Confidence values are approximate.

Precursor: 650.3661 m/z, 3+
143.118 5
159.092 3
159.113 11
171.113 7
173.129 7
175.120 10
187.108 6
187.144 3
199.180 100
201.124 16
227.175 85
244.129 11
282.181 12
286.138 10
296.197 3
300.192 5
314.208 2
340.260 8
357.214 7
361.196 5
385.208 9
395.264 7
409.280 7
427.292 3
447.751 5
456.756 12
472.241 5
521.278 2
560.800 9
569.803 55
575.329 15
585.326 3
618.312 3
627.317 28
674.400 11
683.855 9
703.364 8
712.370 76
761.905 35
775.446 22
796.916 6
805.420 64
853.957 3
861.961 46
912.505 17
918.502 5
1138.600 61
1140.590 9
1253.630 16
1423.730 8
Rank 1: LLLSVGLDPEHTVTIWR (near certain, 99%)
Mods: none
Elemental formula: C90H145N23O25
Mass error: -0.9 ppm
Explained intensity: 96%
Order not shown by the fragments: T14-I15
Peak assignments: {"y1": 175.120, "y2": 361.196, "y4": 575.329, "y5": 674.400, "y6": 775.446, "y7": 912.505, "y7(2+)": 456.756, "y8(2+)": 521.278, "y9": 1138.600, "y9(2+)": 569.803, "y10": 1253.630, "y10(2+)": 627.317, "y11(2+)": 683.855, "y12": 1423.730, "y12(2+)": 712.370, "y13(2+)": 761.905, "y14(2+)": 805.420, "y15(2+)": 861.961, "y16(2+)": 918.502, "b2": 227.175, "b3": 340.260, "b4": 427.292, "y7-H2O(2+)": 447.751, "y9-H2O(2+)": 560.800, "y10-H2O(2+)": 618.312, "y12-H2O(2+)": 703.364, "b4-H2O": 409.280, "a2": 199.180, "internal GL-CO": 143.118, "internal SV-CO": 159.113, "internal GL": 171.113, "internal LS-CO": 173.129, "internal SV": 187.108, "internal LS": 201.124, "internal SVG": 244.129, "internal LSV-H2O": 282.181, "internal GLD": 286.138, "internal LLS-H2O": 296.197, "internal LSV": 300.192, "internal LLS": 314.208, "internal LSVG": 357.214, "internal VGLD": 385.208, "imm. W": 159.092}

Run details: Taxonomy: Mus musculus. Experimental condition: material: brain. The proteins had been digested by trypsin. Instrument for these spectra: Q Exactive.